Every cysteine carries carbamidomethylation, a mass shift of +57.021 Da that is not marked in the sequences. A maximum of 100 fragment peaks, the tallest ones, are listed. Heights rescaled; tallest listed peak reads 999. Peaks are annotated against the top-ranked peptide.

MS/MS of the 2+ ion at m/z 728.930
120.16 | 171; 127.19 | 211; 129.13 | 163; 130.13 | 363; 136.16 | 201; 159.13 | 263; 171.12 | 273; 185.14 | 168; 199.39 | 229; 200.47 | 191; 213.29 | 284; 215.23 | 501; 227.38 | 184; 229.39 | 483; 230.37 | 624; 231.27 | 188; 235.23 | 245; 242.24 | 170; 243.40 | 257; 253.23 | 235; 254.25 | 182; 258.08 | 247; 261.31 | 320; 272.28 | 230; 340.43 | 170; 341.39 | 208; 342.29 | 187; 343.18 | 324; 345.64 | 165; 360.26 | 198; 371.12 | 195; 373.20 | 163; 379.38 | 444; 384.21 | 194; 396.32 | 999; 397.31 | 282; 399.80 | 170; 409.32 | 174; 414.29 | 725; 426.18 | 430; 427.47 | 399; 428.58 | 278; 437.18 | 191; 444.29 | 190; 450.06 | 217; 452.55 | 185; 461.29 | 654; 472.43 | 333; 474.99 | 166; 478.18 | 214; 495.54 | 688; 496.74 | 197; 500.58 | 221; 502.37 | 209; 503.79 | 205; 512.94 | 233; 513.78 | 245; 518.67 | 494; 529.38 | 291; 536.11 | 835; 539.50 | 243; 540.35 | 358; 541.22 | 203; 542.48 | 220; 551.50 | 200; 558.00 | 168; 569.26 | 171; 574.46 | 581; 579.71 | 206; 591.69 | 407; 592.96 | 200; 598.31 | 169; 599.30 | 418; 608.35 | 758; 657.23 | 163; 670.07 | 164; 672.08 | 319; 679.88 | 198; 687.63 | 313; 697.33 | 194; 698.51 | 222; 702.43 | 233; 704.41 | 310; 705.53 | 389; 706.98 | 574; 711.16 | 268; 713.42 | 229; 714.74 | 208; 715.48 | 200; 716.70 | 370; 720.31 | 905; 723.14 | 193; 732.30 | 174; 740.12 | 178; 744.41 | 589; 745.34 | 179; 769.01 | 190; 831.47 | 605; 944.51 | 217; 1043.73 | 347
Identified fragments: y3 +QGR = 360.26, y4 +T = 461.29, y5 +L = 574.46, y6 +I = 687.63, y7 +G = 744.41, y8 +S = 831.47, y9 +I = 944.51, y10 +V = 1043.73, b3 +EIK[Carbamyl] = 414.29, b6 +VIS = 713.42, y4-NH3 = 444.29, b3-H2O = 396.32, a2 = 215.23, b5-H2O or y11++ = 608.35, prec-H2O++ = 720.31, y7 M+1 = 745.34
Rank 1: EIK[Carbamyl]VISGILTQGR
Confidence: 0.90
Mods: carbamylation on K3; Elemental formula: C63H113N19O20; Calculated mass: 1455.8409 Da; Matched intensity: 27%; Protein match: Retinoschisin (Rs1, Q9Z1L4); Residues: 129-141; Organism: Mus musculus; Neutral mass: 1455.845 Da; Order not shown by the fragments: E1-K3, Q11-R13

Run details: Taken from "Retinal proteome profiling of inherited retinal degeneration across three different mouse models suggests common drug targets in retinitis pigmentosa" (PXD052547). Sampled organism(s): Mus musculus. The sample: material: retina; genotype: RhoP23H/WT heterozygous; health: retinitis pigmentosa model (autosomal dominant). The proteins underwent trypsin digestion. The peptide ions were fragmented by HCD; the mass spectrometer was Orbitrap Fusion Lumos. Fragment tolerance: 0.5 m/z.